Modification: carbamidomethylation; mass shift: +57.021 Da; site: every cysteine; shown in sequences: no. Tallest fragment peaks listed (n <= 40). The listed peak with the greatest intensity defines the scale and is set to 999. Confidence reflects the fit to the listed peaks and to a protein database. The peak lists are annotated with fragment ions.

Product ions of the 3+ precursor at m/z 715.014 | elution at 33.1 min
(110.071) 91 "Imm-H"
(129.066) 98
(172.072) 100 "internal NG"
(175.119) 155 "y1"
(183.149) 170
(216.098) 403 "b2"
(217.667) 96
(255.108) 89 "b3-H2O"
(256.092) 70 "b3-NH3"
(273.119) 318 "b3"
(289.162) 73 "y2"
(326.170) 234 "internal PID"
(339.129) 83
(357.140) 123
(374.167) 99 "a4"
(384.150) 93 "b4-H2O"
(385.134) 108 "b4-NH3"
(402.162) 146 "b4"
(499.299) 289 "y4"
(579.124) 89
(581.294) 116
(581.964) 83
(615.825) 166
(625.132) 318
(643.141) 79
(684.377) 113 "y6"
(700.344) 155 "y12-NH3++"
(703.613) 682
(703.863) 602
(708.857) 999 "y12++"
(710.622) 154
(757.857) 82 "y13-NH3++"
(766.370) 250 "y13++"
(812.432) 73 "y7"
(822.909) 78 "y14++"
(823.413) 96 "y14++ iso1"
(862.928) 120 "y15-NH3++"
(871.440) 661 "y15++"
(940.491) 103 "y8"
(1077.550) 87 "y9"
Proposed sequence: TNGEPIDPNQHQQGQPLNR (prob. 99%)
Mods: none
Chemical formula: C88H139N31O32
Bond coverage: 13 of 18
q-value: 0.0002
Measured neutral mass: 2142.020 Da
Residues whose order the peaks leave open: T1-N2, P8-Q10, G14-Q15, P16-L17

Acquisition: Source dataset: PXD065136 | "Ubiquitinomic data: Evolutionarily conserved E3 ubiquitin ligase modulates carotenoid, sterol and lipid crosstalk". The biological material was derived from Phaffia rhodozyma. Recorded for this sample: strain: CBS 6938; genotype: wild type; material: cells; time: 12 h culture; extract: K-ε-GG ubiquitin remnant peptide enrichment. The peptides come from proteins digested with trypsin. The fragmentation method was HCD, and the measurements were made on Q Exactive HF-X.